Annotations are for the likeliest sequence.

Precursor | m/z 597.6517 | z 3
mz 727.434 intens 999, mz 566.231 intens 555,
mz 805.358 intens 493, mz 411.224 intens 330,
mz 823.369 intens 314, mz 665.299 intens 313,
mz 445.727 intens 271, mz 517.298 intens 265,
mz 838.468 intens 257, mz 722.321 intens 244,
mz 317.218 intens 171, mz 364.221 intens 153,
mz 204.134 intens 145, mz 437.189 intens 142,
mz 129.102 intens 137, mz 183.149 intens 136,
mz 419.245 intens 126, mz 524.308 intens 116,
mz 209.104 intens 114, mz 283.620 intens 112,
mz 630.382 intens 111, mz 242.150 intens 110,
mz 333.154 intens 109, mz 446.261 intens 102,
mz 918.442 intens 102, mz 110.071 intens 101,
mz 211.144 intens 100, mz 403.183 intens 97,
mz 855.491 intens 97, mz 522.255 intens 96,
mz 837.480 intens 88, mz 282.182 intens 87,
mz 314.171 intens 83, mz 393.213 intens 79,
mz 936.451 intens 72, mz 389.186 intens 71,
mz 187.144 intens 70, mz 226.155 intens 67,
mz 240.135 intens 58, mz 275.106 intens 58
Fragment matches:
204.134 y2 +GK
317.218 y3 +I
446.261 y4 +E
517.298 y5 +A
630.382 y6 +I
727.434 y7 +P
364.221 y7++
855.491 y8 +Q
209.104 b2 +HA
437.189 b4 +NN
566.231 b5 +E
283.620 b5++
665.299 b6 +V
333.154 b6++
722.321 b7 +G
823.369 b8 +T
936.451 b9 +I
129.102 y1-H2O
837.480 y8-H2O
838.468 y8-NH3
419.245 y8-H2O++
275.106 b5-NH3++
805.358 b8-H2O
403.183 b8-H2O++
918.442 b9-H2O
183.149 int(PI-CO)
211.144 int(PI)
242.150 int(IQ)
282.182 int(PIA)
314.171 int(IAE)
411.224 int(PIAE)
524.308 int(PIAEI)
110.071 imm. H
Candidate peptides: {"HANNEVGTIQPIAEIGK": "high, 99%"}
Modified residues: none
Elemental formula: C77H127N23O26
Calculated monoisotopic mass: 1789.9323 Da
Share of listed intensity explained: 90%
Bond coverage: 13 of 16
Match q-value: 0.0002
Measured neutral mass: 1789.933 Da
Specificity: one end was not made by the enzyme

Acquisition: Protease used: trypsin. Measured on Orbitrap Exploris 480 (HCD).